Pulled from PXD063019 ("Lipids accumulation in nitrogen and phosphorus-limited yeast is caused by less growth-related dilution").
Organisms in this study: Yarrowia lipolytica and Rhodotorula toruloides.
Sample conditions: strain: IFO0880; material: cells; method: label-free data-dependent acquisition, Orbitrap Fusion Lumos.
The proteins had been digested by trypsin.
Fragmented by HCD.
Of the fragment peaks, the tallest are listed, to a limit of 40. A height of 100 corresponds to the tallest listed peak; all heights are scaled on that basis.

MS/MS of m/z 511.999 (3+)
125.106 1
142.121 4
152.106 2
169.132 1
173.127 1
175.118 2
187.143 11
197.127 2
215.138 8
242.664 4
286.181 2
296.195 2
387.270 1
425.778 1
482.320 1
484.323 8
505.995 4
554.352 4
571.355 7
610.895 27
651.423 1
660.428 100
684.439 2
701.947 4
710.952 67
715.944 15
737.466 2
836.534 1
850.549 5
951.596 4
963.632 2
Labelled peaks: 175.12 y(1)+ +R, 387.27 y(3)+ +LV, 484.32 y(4)+ +P, 242.66 y(4)++, 571.36 y(5)+ +S, 286.18 y(5)++, 684.44 y(6)+ +L, 951.60 y(9)+ +PGL, 554.35 y(10)++ +R, 610.90 y(11)++ +L, 660.43 y(12)++ +V, 710.95 y(13)++ +T, 215.14 b(2)+ +LT, 737.47 b(7)+, 850.55 b(8)+ +L, 425.78 b(8)++, 963.63 b(9)+ +L, 482.32 b(9)++, 836.53 y(8)-H2O+, 651.42 y(12)-H2O++, 701.95 y(13)-H2O++, 197.13 b(2)-H2O+, 296.20 b(3)-H2O+, 187.14 a(2)+, 506.00 precursor-H2O+++
Rank 1: LTVLRPGLLSPLVR, firm, 99%
Modifications: none
Calculated mass: 1532.9766 Da
Matched intensity: 92%
Backbone bonds with an ion: 11 of 13